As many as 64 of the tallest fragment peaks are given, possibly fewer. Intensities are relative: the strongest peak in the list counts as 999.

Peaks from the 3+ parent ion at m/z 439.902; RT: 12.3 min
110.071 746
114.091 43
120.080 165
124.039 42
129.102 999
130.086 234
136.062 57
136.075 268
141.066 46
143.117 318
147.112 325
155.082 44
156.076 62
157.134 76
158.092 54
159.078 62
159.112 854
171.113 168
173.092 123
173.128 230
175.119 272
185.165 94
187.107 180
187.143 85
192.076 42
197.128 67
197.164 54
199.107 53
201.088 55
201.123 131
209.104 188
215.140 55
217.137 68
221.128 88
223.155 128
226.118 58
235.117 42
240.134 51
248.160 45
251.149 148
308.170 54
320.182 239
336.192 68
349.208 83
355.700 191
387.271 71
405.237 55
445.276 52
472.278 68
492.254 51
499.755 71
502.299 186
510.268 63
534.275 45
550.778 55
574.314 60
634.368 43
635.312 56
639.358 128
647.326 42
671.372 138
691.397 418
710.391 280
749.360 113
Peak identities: 147.11 -> y_1 | 445.28 -> y_5 | 574.31 -> y_6 | 671.37 -> y_7 | 336.19 -> y_7++ | 534.28 -> y_11++ | 251.15 -> b_2 | 510.27 -> b_5 | 647.33 -> b_6 | 550.78 -> b_11++ | 129.10 -> y_1-H2O | 130.09 -> y_1-NH3 | 201.12 -> y_2-NH3 | 492.25 -> b_5-H2O | 223.16 -> a_2 | 110.07 -> Imm-H
Rank 1: HLTASHPEGLGAK (confidence 99%)
Mods: none | Formula: C57H92N18O18 | Calculated mass: 1316.6837 Da | Cleavages seen: 7 of 12 | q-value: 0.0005

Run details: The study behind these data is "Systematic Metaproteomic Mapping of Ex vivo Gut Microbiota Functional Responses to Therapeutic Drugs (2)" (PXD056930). Sample details: organism: human gut metagenome; material: feces (ex vivo cultured gut microbiota). The sample was digested using trypsin. Note that the data were acquired on Orbitrap Exploris 480 with HCD fragmentation.